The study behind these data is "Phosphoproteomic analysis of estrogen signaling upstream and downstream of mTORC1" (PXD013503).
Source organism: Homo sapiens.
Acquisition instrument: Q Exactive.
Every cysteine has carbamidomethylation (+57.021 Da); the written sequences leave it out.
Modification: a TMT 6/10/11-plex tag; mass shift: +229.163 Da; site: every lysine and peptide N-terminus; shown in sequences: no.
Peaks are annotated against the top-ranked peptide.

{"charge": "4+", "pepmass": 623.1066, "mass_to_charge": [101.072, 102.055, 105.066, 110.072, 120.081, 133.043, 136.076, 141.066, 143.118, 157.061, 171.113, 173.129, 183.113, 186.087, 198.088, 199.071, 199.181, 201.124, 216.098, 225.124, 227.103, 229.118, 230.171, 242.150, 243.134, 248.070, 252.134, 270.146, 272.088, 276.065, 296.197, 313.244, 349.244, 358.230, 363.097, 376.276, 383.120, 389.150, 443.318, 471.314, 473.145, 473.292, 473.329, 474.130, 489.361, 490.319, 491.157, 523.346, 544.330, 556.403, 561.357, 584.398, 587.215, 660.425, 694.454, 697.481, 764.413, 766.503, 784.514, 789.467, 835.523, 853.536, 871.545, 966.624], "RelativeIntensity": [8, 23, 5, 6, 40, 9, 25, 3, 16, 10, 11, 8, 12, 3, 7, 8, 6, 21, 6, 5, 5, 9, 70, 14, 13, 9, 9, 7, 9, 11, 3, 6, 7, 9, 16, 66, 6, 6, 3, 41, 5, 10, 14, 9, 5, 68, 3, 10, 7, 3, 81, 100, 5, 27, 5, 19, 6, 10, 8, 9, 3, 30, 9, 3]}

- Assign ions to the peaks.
  y1 376.276, y2 490.319, y3 561.357, y4 660.425, y5 789.467, b2 358.230, b3 471.314, b4 584.398, b5 697.481, b6 784.514, b7 871.545, y2-17 473.292, y3-17 544.330, b6-18 766.503, b7-18 853.536, b8-18 966.624, a3 443.318, a4 556.403, internal VA-28 143.118, internal VA 171.113, internal LS-28 173.129, internal LS-18 183.113, internal AN 186.087, internal QS-18 198.088, internal LS 201.124, internal QS 216.098, internal LE-18 225.124, internal DL 229.118, internal LQ 242.150, internal LE 243.134, internal SC 248.070, internal CD 276.065, internal SCD 363.097, internal CDL 389.150, internal QSCD 491.157, immonium Q 101.072, immonium E 102.055, immonium C(cam) 133.043, cleaved tag 230.171

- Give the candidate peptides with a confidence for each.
  GAIILSSLLQSCDLEVANK
Posterior probability: 0.99